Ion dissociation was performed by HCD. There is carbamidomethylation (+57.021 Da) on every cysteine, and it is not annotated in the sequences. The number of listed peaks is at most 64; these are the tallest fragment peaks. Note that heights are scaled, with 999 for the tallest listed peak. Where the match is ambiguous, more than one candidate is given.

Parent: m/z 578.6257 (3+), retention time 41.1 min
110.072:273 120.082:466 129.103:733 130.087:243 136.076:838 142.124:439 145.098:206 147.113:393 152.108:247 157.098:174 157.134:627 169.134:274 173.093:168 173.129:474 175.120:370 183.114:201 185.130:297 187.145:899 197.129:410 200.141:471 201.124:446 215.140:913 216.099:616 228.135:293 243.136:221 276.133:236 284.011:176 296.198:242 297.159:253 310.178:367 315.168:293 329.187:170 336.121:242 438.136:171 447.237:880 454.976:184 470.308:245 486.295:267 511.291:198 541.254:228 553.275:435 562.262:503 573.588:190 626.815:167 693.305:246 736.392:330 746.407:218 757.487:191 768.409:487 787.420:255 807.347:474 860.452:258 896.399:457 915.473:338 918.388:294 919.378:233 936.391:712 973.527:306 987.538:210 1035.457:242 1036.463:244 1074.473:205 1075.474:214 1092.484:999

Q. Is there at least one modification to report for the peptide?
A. Yes, this peptide has deamidation on N12.

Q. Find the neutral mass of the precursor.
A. 1732.855 Da, the result of (m/z minus 1.00728) times 3.

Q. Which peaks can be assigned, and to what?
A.
| m/z | ion |
|---|---|
| 147.113 | y1 |
| 310.178 | y2 |
| 447.237 | y3 |
| 562.262 | y4 |
| 693.305 | y5 |
| 807.347 | y6 |
| 936.391 | y7 |
| 1035.457 | y8 |
| 1092.484 | y9 |
| 215.140 | b2 |
| 129.103 | y1-H2O |
| 130.087 | y1-NH3 |
| 918.388 | y7-H2O |
| 1074.473 | y9-H2O |
| 197.129 | b2-H2O |
| 296.198 | b3-H2O |
| 511.291 | b5-H2O |
| 187.145 | a2 |
| 157.098 | GV internal |
| 173.129 | TV-CO internal |
| 183.114 | TV-H2O internal |
| 200.141 | NL-CO internal |
| 201.124 | TV internal |
| 216.099 | TN internal |
| 228.135 | NL internal |
| 297.159 | VTN-H2O internal |
| 315.168 | VTN internal |
| 110.072 | immonium H |
| 136.076 | immonium Y |
| 1036.463 | y8 iso1 |
| 1075.474 | y9-H2O iso1 |

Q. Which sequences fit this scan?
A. LTVTNLGVENMN[Deamidated]HYK [0.99]

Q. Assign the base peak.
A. The signal at m/z 1092.484 corresponds to y9, namely the last 9 residues (GVENMNHYK), charge 1+.

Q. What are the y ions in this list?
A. y1, y2, y3, y4, y5, y6, y7, y8 and y9.